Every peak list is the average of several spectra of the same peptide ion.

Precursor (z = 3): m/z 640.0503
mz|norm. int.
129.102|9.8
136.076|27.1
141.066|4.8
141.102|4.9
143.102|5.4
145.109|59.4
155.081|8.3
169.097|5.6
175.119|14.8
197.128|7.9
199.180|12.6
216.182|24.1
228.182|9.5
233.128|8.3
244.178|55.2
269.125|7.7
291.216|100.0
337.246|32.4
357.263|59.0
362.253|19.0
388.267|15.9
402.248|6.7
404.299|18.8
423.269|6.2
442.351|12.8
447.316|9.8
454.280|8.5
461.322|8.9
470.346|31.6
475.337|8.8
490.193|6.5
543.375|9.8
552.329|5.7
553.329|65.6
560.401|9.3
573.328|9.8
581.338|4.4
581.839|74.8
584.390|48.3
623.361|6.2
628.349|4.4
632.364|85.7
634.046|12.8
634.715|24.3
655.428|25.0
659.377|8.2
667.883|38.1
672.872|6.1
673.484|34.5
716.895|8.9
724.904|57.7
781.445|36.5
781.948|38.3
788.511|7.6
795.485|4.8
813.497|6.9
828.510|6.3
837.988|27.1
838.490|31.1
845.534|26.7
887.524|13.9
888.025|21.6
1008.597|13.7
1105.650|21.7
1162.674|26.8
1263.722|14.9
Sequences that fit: {"[iTRAQ4plex]-VIINATGPYGDIIRK[iTRAQ4plex]": "99%"}
Calculated mass: 1917.1291 Da | Order not shown by the fragments: none
Fragment matches: immonium Y at 136.076; tag ion at 145.109; internal-GP at 155.081; a1 at 216.182; b1 at 244.178; y1 at 291.216; y4++ at 337.246; b2 at 357.263; y6++ at 423.269; a3 at 442.351; y2 at 447.316; b3 at 470.346; y3-NH3 at 543.375; y8++ at 553.329; y3 at 560.401; y9-NH3++ at 573.328; y9++ at 581.839; b4 at 584.390; y10-H2O++ at 623.361; y10++ at 632.364; precursor-H2O+++ at 634.046; b5 at 655.428; y11++ at 667.883; y4 at 673.484; y12++ at 724.904; y13++ at 781.445; y13++ M+1 at 781.948; y5 at 788.511; b7-H2O at 795.485; b7 at 813.497; y6-NH3 at 828.510; y14++ at 837.988; y14++ M+1 at 838.490; y6 at 845.534; y7 at 1008.597; y8 at 1105.650; y9 at 1162.674; y10 at 1263.722

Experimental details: The sample material stems from Plasmodium falciparum. Dissociation method: HCD.